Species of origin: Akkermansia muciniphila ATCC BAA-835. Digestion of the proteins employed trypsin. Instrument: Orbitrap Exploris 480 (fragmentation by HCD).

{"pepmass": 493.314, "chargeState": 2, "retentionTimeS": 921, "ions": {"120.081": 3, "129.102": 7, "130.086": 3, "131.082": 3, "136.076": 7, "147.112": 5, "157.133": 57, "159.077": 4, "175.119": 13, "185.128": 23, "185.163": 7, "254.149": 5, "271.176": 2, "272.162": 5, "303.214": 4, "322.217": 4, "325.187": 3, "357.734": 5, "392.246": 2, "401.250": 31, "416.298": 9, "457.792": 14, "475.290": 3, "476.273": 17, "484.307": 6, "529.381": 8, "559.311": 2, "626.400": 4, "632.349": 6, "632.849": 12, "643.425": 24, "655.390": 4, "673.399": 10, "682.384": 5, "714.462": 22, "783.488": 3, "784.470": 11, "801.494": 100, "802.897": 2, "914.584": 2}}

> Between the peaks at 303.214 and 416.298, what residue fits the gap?
The match is leucine or isoleucine (L/I): gap 113.084, residue mass 113.084.

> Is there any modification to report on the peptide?
Modifications to report: none.

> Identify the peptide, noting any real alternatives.
1) ALSANLIRK [0.99]

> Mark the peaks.
mz,ion
147.112,y1
303.214,y2
416.298,y3
529.381,y4
643.425,y5
322.217,y5^2+
714.462,y6
357.734,y6^2+
801.494,y7
401.250,y7^2+
914.584,y8
457.792,y8^2+
185.128,b2
272.162,b3
129.102,y1-H2O
130.086,y1-NH3
626.400,y5-NH3
783.488,y7-H2O
784.470,y7-NH3
392.246,y7-H2O^2+
254.149,b3-H2O
325.187,b4-H2O
157.133,a2
484.307,p-H2O^2+
131.082,internal-SA-CO
159.077,internal-SA